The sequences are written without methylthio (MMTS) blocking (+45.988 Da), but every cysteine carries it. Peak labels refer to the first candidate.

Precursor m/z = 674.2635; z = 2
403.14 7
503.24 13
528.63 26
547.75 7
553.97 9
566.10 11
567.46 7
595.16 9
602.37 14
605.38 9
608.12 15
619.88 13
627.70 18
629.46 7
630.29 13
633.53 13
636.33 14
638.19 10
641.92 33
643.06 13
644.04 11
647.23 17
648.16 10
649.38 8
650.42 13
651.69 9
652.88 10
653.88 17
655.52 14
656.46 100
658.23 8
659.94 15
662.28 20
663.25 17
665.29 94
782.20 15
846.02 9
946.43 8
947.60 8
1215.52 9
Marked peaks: 782.20 [y11], 403.14 [b6], 566.10 [b7 +Y], 1215.52 [b16], 605.38 [b8-18], 662.28 [b9-18], 595.16 [a8], 665.29 [prec-18^2]
Rank 1: GGSGGSYGGGGSGGGYGG - 60%

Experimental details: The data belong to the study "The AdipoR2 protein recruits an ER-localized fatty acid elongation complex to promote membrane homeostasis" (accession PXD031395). Species in the dataset: Caenorhabditis elegans and Homo sapiens. Sample details: material: whole worms; extract: anti-HA immunoprecipitate; method: Orbitrap Fusion, CID ion trap. Enzymatic digestion was performed using trypsin. The fragments were produced by CID. Fragment m/z values are accurate only to about 0.5.